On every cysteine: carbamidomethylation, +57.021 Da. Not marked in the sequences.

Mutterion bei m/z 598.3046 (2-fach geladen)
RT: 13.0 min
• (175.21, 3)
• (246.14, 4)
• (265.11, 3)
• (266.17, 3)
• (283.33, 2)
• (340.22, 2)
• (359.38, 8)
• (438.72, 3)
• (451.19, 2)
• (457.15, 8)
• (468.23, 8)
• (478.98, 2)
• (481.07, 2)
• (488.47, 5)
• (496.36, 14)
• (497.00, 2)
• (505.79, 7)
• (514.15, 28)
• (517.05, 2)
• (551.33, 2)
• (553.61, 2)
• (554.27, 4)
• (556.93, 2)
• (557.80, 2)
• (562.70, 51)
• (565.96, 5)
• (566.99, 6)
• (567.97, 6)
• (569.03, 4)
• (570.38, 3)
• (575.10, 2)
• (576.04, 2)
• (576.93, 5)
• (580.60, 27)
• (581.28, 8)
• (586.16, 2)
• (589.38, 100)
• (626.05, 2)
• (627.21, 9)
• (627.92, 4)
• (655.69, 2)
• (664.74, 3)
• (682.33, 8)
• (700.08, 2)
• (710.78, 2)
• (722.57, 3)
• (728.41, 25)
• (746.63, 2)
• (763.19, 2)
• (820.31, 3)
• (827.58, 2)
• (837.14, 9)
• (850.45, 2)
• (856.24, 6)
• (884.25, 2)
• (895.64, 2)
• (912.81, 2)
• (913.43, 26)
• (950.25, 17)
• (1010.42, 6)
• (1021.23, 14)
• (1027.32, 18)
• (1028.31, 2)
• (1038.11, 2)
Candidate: APNGQTMHIAR
Confidence in the match: near certain
Runners-up: none
Elemental formula: C49H82N18O15S
Theoretical neutral mass: 1194.5928 Da
Share of listed intensity explained: 73%
Bonds covered: 10 of 10
Source protein: Alanine--tRNA ligase (alaS, A0A2T5IR94)
Position in protein: 532-542
Organism: Trichococcus patagoniensis
Observed mass: 1194.595 Da
Peak assignments:
- 246.14: y(2)
- 265.11: b(3)-18
- 266.17: b(3)-17
- 340.22: b(4)
- 359.38: y(3)
- 451.19: b(5)-17
- 457.15: y(8)^2
- 468.23: b(5)
- 496.36: y(4)
- 514.15: y(9)^2
- 562.70: y(10)^2
- 589.38: precursor-18^2
- 627.21: y(5)
- 682.33: b(7)-18
- 700.08: b(7)
- 728.41: y(6)
- 820.31: b(8)-17
- 837.14: b(8)
- 856.24: y(7)
- 913.43: y(8)
- 950.25: b(9)
- 1010.42: y(9)-17
- 1021.23: b(10)
- 1027.32: y(9)
- 1028.31: y(9)+i

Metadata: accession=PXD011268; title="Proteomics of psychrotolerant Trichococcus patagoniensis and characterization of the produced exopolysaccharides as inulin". The sample was prepared from Trichococcus patagoniensis. Sample details: strain: DSM 18806T; material: cells; treatment: growth at 30 °C; extract: French press lysate, in-gel tryptic digest; fraction: gel slice a. The peptides result from digestion with trypsin. MS/MS on LTQ Orbitrap, fragmentation by CID. The fragment scans are low resolution (about ±0.5 m/z).